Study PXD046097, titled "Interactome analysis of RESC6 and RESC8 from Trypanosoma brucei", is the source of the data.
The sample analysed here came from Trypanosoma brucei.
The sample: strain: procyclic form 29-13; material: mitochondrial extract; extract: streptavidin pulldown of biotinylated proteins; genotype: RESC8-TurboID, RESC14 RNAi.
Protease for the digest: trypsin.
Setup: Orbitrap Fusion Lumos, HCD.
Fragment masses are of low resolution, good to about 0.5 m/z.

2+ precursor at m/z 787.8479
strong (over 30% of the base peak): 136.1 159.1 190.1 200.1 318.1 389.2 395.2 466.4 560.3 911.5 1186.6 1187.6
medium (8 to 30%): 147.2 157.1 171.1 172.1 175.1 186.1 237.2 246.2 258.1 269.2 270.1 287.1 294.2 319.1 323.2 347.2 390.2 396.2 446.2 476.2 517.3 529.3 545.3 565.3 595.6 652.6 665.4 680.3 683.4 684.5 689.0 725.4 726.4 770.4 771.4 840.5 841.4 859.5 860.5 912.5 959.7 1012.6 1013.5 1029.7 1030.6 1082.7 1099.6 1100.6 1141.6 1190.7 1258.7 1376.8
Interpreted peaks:
y1 +K 147.2
y2 +F 294.2
y3 +T 395.2
y4 +A 466.4
y5 +V 565.3
y6 +C(+57.02) 725.4
y7 +D 840.5
y8 +A 911.5
y9 +T 1012.6
y10 +S 1099.6
y11 +S 1186.6
b1 +(+42.01)-M(+15.99) 190.1
b2 +Q 318.1
b3 +A 389.2
b4 +S 476.2
b5-18 545.3
b3 isotope 390.2
y3 isotope 396.2
y8 isotope 912.5
y9 isotope 1013.5
y10 isotope 1100.6
y11 isotope 1187.6
Candidates:
1. (+42.01)-M(+15.99)QASSTADC(+57.02)VATFK (99%)
Modified residues: acetylation on the N-terminus, oxidation on M1 and carbamidomethylation on C9 | Calculated monoisotopic mass: 1573.6752 Da | Error: +3.8 ppm | Backbone bonds with an ion: 13 of 13 | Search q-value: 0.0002 | Protein match: GTP-binding nuclear protein (Tb03.27F10.90, Q57WZ3) | Location: 1-14 | Organism: Trypanosoma brucei | Neutral mass: 1573.681 Da | Order not fixed by the main ion series: none